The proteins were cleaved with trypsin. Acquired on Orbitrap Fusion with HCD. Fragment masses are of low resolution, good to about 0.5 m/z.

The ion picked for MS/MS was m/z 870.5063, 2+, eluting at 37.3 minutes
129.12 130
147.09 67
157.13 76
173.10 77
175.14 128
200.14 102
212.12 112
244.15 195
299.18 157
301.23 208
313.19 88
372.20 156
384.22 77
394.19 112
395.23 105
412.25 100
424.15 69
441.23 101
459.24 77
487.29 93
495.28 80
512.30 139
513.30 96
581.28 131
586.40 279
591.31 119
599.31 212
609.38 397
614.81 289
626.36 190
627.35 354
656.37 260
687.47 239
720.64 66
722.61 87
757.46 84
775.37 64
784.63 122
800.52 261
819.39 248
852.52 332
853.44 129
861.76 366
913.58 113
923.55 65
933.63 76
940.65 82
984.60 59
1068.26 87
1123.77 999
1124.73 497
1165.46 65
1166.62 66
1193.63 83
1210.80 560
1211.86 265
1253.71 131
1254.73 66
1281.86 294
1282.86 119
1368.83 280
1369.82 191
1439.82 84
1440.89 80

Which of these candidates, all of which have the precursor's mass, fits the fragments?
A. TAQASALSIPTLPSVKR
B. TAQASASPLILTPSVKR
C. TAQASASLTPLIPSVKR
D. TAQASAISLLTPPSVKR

B - TAQASASPLILTPSVKR. b and y ions matched to peaks: 14 for A, 17 for B, 13 for C and 12 for D.

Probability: 0.99
Peak identities: 1123.77 y10, 1210.80 y11, 1124.73 y10+i, 861.76 parent-H2O^2, 1281.86 y12, 1368.83 y13, 586.40 y5, 1211.86 y11+i, 800.52 y7, 687.47 y6, 599.31 b7-H2O, 301.23 b3, 1369.82 y13+i, 372.20 b4, 512.30 b6-H2O, 175.14 y1, 784.63 y15^2, 1282.86 y12+i, 913.58 y8, 441.23 b5-H2O, 1439.82 y14, 940.65 b10, 1440.89 y14+i, 173.10 b2, 384.22 y3-H2O, 459.24 b5, 157.13 y1-H2O, 720.64 y14^2, 923.55 b10-NH3